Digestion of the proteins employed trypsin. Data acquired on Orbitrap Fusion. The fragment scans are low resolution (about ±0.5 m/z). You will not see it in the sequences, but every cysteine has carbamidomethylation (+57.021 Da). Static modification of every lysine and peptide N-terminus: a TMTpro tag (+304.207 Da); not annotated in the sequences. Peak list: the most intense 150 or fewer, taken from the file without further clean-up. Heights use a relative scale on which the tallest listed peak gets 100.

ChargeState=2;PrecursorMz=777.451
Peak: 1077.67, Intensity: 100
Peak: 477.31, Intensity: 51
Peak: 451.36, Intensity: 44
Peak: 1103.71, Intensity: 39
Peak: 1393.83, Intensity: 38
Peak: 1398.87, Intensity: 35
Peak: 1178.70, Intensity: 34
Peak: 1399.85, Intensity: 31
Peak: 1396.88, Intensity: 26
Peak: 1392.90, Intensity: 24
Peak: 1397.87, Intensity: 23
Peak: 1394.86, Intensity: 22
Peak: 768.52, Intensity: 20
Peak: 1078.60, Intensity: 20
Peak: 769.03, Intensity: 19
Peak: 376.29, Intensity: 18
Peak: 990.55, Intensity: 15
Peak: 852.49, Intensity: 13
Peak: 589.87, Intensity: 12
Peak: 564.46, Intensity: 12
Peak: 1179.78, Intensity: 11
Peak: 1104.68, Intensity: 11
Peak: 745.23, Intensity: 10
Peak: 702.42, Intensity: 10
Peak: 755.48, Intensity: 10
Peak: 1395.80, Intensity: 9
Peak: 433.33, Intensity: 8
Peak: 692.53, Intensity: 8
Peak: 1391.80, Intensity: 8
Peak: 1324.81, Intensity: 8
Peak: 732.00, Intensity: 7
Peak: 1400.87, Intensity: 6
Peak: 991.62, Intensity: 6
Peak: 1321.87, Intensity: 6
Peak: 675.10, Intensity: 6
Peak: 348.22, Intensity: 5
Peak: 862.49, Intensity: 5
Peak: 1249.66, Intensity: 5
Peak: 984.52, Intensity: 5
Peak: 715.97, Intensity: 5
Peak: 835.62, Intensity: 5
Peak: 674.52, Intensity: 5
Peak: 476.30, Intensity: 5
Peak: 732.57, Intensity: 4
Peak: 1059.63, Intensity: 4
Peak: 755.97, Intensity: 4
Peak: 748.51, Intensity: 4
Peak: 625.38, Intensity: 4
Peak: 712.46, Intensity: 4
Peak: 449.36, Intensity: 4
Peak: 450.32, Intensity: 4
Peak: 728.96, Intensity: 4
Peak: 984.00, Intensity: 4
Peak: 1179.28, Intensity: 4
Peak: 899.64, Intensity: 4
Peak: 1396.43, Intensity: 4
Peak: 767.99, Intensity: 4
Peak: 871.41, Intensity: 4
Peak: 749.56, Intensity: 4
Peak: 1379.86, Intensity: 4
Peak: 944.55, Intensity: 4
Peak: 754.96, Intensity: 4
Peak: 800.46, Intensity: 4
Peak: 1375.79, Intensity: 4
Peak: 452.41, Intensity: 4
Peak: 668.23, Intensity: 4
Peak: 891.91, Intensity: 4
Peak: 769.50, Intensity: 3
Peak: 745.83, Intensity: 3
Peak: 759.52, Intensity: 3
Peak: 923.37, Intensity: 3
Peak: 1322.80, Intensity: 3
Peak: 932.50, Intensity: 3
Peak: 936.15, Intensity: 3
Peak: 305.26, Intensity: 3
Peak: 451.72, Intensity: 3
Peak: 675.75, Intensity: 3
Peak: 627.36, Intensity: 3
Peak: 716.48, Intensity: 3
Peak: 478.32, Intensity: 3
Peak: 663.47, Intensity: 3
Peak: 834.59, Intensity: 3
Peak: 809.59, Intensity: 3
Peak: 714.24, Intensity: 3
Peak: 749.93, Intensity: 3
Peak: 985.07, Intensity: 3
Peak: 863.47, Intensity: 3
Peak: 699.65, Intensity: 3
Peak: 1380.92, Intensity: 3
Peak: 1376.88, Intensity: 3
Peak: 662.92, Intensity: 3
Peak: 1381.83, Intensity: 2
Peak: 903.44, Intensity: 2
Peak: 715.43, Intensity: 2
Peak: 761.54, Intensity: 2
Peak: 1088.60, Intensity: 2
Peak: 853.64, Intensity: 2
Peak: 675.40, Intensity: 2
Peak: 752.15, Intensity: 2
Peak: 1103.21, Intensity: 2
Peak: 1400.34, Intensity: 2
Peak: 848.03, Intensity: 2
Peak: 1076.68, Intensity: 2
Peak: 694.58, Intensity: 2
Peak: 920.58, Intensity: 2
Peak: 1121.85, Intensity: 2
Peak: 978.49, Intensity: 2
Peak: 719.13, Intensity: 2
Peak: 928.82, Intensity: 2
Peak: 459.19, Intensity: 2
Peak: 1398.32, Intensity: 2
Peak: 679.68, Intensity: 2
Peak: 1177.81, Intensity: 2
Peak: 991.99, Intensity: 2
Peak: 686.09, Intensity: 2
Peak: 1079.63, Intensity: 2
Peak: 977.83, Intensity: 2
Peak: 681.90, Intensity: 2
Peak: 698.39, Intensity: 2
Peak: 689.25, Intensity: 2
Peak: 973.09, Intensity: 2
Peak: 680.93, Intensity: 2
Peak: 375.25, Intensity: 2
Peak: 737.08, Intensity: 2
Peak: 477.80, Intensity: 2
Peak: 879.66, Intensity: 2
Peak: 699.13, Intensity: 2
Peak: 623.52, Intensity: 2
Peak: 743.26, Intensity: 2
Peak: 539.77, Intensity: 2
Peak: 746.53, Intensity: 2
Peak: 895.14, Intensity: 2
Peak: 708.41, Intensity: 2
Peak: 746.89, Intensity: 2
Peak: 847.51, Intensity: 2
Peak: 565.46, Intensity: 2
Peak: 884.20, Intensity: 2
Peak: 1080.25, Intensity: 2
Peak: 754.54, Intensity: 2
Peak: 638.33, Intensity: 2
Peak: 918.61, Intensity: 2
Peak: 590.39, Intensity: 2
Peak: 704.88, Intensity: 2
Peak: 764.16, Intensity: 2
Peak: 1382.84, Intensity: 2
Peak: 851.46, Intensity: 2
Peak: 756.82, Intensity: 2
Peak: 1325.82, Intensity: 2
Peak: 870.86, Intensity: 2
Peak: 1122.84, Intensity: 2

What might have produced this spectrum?
ATPQCQIK (99%)

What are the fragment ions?
ion	m/z
a1	348.22
b1	376.29
y1-H2O	433.33
a2	449.36
y1	451.36
b2	477.31
y2	564.46
y2 13C	565.46
y7(2+)	589.87
y3	692.53
b4	702.42
parent-H2O(2+)	768.52
y4	852.49
y4 13C	853.64
b5	862.49
b5 13C	863.47
b6	990.55
b6 13C	991.62
y6	1077.67
y6 13C	1078.60
b7	1103.71
b7 13C	1104.68
y7	1178.70

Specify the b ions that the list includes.
b1, b2, b4, b5, b6 and b7.

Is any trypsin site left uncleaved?
Missed sites: 0.

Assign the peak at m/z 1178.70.
m/z 1178.70: y7, the last 7 residues (TPQCQIK), charge 1+.

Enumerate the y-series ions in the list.
y1, y2, y3, y4, y6 and y7.